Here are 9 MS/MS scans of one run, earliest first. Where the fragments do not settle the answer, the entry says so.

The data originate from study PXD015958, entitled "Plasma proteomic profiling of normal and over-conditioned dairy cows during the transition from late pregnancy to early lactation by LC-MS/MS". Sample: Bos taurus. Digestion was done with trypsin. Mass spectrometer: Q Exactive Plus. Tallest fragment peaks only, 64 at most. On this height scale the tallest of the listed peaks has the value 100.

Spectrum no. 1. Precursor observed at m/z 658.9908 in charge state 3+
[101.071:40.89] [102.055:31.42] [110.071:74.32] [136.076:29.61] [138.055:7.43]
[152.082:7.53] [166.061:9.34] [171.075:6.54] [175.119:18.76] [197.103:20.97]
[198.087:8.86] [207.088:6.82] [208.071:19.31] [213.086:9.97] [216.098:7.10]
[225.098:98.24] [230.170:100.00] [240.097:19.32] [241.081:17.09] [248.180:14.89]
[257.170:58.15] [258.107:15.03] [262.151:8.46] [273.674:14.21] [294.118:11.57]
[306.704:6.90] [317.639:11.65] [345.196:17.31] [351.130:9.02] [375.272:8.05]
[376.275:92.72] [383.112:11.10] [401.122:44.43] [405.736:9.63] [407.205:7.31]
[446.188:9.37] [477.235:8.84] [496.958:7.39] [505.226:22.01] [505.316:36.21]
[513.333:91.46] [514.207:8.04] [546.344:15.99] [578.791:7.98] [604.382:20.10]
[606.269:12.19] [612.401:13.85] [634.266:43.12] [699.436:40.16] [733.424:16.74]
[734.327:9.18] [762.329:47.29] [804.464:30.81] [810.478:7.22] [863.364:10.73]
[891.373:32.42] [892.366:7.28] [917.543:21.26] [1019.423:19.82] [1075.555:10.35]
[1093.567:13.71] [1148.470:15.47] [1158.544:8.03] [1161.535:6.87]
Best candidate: [+229.1629]-DC[+57.0215]EQEQEQSVHK[+229.1629]
Chance of being right: 0.99
Also possible: n/a
Formula: C75[13C]8H133N21[15N]2O30S; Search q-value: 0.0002
Identified fragments: 101.07: imm(Q), 102.06: imm(E), 110.07: imm(H), 198.09: internal-QS-H2O, 216.10: internal-QS, 230.17: cleaved tag, 240.10: internal-EQ-H2O, 257.17: y2²⁺, 258.11: internal-EQ, 306.70: y3²⁺, 345.20: b1, 376.28: y1, 405.74: y5-NH3²⁺, 477.24: a2, 505.23: b2, 513.33: y2, 606.27: a3, 612.40: y3, 634.27: b3, 699.44: y4, 734.33: a4, 762.33: b4, 891.37: b5, 1019.42: b6, 1148.47: b7

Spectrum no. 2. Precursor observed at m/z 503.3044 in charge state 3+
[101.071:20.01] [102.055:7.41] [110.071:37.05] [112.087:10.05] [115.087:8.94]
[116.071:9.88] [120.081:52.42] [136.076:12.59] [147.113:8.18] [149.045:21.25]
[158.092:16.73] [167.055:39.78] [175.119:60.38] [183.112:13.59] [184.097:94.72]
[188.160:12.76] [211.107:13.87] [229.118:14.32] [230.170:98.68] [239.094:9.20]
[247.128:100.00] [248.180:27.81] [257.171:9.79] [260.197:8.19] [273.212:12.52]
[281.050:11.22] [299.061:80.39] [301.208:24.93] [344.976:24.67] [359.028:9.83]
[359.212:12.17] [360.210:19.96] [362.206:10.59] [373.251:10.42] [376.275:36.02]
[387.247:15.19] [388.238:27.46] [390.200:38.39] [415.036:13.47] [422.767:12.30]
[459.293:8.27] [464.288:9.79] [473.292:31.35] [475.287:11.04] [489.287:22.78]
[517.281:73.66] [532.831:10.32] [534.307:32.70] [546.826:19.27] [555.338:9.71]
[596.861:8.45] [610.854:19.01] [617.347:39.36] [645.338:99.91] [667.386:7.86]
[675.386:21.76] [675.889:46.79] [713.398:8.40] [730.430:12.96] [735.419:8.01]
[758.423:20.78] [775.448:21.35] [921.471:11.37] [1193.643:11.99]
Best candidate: [+229.1629]-K[+229.1629]GEATFQLR
Chance of being right: 0.99
Also possible: n/a
Formula: C62[13C]8H116N16[15N]2O18; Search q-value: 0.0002
Identified fragments: 101.07: imm(Q), 102.06: imm(E), 112.09: imm(R-NH3), 120.08: imm(F), 158.09: y1-NH3, 175.12: y1, 230.17: cleaved tag, 359.21: y6-H2O²⁺, 387.25: b3²⁺, 422.77: b4²⁺, 464.29: b5-H2O²⁺, 473.29: b5²⁺, 546.83: b6²⁺, 610.85: b7²⁺, 667.39: b8²⁺, 735.42: y6, 921.47: y8

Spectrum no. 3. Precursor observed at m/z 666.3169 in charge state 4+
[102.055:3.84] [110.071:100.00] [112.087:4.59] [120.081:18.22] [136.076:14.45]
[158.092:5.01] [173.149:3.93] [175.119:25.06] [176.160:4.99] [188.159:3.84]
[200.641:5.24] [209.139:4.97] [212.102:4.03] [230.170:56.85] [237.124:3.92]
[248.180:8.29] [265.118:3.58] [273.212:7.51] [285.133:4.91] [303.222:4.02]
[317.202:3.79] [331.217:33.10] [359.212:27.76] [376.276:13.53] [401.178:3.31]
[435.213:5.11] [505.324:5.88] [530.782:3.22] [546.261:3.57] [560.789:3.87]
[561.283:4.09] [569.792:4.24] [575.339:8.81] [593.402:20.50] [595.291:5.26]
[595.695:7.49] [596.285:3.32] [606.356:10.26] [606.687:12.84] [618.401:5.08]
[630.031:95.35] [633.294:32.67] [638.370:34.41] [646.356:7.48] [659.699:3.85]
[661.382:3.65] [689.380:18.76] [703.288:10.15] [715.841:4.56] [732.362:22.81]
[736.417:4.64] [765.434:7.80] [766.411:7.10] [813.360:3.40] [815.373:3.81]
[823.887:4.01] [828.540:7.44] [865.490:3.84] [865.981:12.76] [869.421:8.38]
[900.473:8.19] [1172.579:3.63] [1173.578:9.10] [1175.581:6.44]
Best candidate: [+229.1629]-TPFNPNHTYESEFHVSQNER
Chance of being right: 0.99
Also possible: n/a
Formula: C114[13C]4H169N32[15N]O38; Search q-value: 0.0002
Identified fragments: 102.06: imm(E), 110.07: imm(H), 112.09: imm(R-NH3), 120.08: imm(F), 136.08: imm(Y), 158.09: y1-NH3, 175.12: y1, 212.10: internal-NP, 230.17: cleaved tag, 265.12: y4-NH3²⁺, 285.13: internal-FH, 303.22: a1, 331.22: b1, 401.18: y3-NH3, 435.21: y7²⁺, 546.26: y4, 560.79: b8-H2O²⁺, 561.28: b8-NH3²⁺, 569.79: b8²⁺, 575.34: b3, 633.29: y5, 661.38: a4, 689.38: b4, 715.84: b10²⁺, 732.36: y6, 813.36: y13²⁺, 815.37: b12-NH3²⁺, 823.89: b12²⁺, 869.42: y7, 900.47: b6

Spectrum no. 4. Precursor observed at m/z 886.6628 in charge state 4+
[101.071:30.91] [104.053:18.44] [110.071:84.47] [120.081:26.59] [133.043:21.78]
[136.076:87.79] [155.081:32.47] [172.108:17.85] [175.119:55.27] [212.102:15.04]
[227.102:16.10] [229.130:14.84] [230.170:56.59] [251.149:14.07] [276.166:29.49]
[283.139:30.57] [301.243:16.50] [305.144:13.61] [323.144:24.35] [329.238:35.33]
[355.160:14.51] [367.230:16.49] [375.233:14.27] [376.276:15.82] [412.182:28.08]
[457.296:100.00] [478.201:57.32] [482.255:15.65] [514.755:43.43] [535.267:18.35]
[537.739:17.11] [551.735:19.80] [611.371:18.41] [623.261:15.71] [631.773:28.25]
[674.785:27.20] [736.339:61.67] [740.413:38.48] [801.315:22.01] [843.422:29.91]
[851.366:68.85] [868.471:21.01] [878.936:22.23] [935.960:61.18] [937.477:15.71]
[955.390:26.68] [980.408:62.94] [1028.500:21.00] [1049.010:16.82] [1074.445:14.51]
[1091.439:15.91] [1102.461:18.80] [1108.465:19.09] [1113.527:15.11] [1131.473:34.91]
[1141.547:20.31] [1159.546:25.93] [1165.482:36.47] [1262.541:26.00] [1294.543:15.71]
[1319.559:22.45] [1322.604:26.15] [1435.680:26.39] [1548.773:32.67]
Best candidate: [+229.1629]-VQPGEQC[+57.0215]MYILHANPEQGPGQEDSNC[+57.0215]VTR
Chance of being right: 0.99
Also possible: n/a
Formula: C144[13C]4H232N43[15N]O51S3; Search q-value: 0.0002
Identified fragments: 101.07: imm(Q), 104.05: imm(M), 110.07: imm(H), 133.04: imm(C(cam)), 136.08: imm(Y), 155.08: internal-PG, 175.12: y1, 212.10: internal-NP, 227.10: internal-PE, 230.17: cleaved tag, 251.15: internal-LH, 276.17: y2, 283.14: internal-QPG, 301.24: a1, 323.14: internal-HAN, 329.24: b1, 355.16: internal-PEQ, 375.23: y3, 412.18: internal-QPGE, 457.30: b2, 535.27: y4, 611.37: b4, 623.26: y11-NH3²⁺, 631.77: y11²⁺, 736.34: y6, 740.41: b5, 843.42: b12²⁺, 851.37: y7, 868.47: b6, 878.94: b13²⁺, 935.96: b14²⁺, 980.41: y8, 1028.50: b7, 1049.01: b16²⁺, 1091.44: y9-NH3, 1108.47: y9, 1141.55: b18²⁺, 1159.55: b8, 1165.48: y10, 1262.54: y11, 1319.56: y12, 1322.60: b9, 1435.68: b10, 1548.77: b11

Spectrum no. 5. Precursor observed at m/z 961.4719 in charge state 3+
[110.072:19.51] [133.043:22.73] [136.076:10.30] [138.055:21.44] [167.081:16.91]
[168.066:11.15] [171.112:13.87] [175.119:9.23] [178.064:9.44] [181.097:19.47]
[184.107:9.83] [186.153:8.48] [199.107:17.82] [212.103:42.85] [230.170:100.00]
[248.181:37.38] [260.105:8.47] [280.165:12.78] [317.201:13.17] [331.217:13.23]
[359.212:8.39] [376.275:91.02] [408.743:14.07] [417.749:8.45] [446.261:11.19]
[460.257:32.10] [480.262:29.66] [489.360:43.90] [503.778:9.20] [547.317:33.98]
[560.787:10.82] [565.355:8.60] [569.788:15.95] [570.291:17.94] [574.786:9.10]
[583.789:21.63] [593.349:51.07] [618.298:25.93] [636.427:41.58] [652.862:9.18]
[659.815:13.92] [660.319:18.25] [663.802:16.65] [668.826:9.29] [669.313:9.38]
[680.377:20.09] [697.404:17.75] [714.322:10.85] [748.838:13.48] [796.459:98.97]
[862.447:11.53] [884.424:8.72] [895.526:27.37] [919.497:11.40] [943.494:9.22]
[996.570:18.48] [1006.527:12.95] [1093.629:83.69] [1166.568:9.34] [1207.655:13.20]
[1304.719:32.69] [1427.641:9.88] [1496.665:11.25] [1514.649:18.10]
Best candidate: [+229.1629]-SYLSM[+15.9949]VGSC[+57.0215]C[+57.0215]TSPNPTVC[+57.0215]FLK[+229.1629]
Chance of being right: 0.99
Also possible: n/a
Formula: C118[13C]8H202N28[15N]2O38S4; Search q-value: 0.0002
Identified fragments: 133.04: imm(C(cam)), 136.08: imm(Y), 171.11: internal-PT-CO, 181.10: internal-PT-H2O, 184.11: internal-PN-CO, 199.11: internal-PT, 212.10: internal-PN, 230.17: cleaved tag, 260.11: internal-VC[+57.0215], 317.20: b1, 376.28: y1, 480.26: b2, 489.36: y2, 547.32: y7²⁺, 565.36: a3, 593.35: b3, 636.43: y3, 652.86: y9²⁺, 680.38: b4, 796.46: y4, 895.53: y5, 996.57: y6, 1093.63: y7, 1166.57: b9-CH4SO, 1207.66: y8, 1304.72: y9, 1427.64: b11-CH4SO

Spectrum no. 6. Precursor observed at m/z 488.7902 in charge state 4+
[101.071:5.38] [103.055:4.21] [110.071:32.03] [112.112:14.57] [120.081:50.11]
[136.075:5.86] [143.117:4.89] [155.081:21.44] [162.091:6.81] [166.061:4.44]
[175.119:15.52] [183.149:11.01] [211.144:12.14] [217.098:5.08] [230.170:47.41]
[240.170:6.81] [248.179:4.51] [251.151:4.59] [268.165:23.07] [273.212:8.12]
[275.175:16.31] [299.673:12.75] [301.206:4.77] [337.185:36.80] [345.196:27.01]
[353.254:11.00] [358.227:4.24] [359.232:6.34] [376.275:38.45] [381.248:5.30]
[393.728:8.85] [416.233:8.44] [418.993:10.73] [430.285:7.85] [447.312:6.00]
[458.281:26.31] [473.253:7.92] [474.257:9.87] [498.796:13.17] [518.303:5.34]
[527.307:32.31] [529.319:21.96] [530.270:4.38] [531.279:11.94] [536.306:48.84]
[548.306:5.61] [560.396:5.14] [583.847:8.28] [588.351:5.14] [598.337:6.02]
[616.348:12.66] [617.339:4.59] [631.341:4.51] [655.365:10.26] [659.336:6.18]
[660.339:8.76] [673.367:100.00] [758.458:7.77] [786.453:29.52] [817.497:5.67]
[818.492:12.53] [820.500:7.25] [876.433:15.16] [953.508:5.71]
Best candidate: [+229.1629]-DIASGLIGPLIHC[+57.0215]K[+229.1629]
Chance of being right: 0.99
Also possible: n/a
Formula: C82[13C]8H152N20[15N]2O23S; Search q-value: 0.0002
Identified fragments: 110.07: imm(H), 155.08: internal-GP, 183.15: internal-PL-CO, 211.14: internal-PL, 230.17: cleaved tag, 251.15: internal-IH, 268.17: internal-IGP, 337.19: y3²⁺, 345.20: b1, 376.28: y1, 381.25: internal-LIGP, 393.73: y4²⁺, 430.29: a2, 458.28: b2, 498.80: y6²⁺, 527.31: y7²⁺, 529.32: b3, 536.31: y2, 583.85: y8²⁺, 588.35: a4, 598.34: b4-H2O, 616.35: b4, 655.37: b5-H2O, 673.37: b5, 758.46: a6, 786.45: b6

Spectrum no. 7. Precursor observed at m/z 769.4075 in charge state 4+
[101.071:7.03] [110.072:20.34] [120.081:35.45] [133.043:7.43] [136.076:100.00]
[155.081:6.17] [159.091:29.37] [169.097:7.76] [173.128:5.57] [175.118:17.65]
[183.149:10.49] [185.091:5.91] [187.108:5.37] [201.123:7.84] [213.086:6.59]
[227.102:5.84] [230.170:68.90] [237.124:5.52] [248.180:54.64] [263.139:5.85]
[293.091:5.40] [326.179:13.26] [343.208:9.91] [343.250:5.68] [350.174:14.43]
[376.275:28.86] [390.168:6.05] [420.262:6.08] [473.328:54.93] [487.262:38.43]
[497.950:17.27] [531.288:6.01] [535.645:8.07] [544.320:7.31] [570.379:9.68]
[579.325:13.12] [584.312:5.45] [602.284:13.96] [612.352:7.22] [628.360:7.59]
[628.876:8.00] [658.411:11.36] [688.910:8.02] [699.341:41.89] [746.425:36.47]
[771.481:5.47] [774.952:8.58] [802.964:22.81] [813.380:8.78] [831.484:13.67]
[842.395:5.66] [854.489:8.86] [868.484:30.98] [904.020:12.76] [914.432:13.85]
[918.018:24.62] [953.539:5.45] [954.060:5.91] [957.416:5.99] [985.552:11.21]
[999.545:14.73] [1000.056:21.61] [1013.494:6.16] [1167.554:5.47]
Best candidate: [+229.1629]-FFK[+229.1629]PAM[+15.9949]PFDLMVYVTNPDGSPAR
Chance of being right: 0.45
Also possible: [+229.1629]-FFK[+229.1629]PAMPFDLM[+15.9949]VYVTNPDGSPAR (0.40)
Same sequence; the site is what is uncertain.
Identified fragments, assuming the first: 120.08: imm(F), 136.08: imm(Y), 175.12: y1, 230.17: cleaved tag, 326.18: y3-NH3, 343.21: y3, 350.17: y7²⁺, 487.26: y5, 602.28: y6, 699.34: y7, 813.38: y8, 914.43: y9, 1013.49: y10

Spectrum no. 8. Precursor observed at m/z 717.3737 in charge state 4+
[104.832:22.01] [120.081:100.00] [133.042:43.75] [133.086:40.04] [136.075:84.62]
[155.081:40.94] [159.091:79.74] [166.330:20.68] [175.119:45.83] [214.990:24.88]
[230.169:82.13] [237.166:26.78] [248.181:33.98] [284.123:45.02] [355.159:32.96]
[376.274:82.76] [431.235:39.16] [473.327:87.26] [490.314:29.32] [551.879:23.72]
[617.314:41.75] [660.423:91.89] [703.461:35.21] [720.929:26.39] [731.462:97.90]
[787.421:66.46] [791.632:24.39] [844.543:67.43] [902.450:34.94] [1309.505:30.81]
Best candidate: [+229.1629]-LFLGALPGEATSASFC[+57.0215]LDGLWAQGR
Chance of being right: 0.90
Also possible: n/a
Formula: C127[13C]4H201N32[15N]O37S; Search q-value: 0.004
Identified fragments: 120.08: imm(F), 133.04: imm(C(cam)), 155.08: internal-PG, 159.09: imm(W), 175.12: y1, 230.17: cleaved tag, 284.12: internal-PGE, 355.16: internal-PGEA, 431.24: y4, 490.31: b2, 617.31: y5, 660.42: b4, 731.46: b5, 787.42: y7, 844.54: b6, 902.45: y8

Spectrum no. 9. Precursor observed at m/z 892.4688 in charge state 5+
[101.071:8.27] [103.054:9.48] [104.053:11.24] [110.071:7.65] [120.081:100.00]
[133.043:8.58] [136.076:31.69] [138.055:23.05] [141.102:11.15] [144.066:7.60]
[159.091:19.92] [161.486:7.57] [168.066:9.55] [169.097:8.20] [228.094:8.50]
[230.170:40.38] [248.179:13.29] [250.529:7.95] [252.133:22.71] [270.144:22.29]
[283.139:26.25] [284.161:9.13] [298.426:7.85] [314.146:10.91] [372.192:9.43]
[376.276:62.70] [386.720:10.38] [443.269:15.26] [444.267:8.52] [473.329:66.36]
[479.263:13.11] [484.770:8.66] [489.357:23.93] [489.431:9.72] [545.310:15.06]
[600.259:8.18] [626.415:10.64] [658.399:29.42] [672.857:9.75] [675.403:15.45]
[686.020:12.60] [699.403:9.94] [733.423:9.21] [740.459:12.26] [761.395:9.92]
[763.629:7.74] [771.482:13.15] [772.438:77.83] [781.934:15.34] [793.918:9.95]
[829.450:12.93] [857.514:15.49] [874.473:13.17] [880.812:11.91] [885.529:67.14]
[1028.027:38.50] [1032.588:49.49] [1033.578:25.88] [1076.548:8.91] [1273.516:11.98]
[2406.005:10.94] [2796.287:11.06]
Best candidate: [+229.1629]-VDTINLFPATLFDALMVAQNPGQWMLSC[+57.0215]QNLNHLK[+229.1629]
Chance of being right: 0.90
Also possible: n/a
Formula: C195[13C]8H319N49[15N]2O55S3; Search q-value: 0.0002
Identified fragments: 101.07: imm(Q), 104.05: imm(M), 110.07: imm(H), 120.08: imm(F), 133.04: imm(C(cam)), 141.10: internal-PA-CO, 159.09: imm(W), 169.10: internal-PA, 230.17: cleaved tag, 252.13: internal-PAT-H2O, 270.14: internal-PAT, 283.14: internal-PGQ, 314.15: internal-AQN, 376.28: y1, 444.27: b2, 489.36: y2, 545.31: b3, 600.26: internal-PGQWM, 626.42: y3, 658.40: b4, 740.46: y4, 772.44: b5, 793.92: y11²⁺, 885.53: b6, 1028.03: y15²⁺, 1032.59: b7, 1076.55: y16-NH3²⁺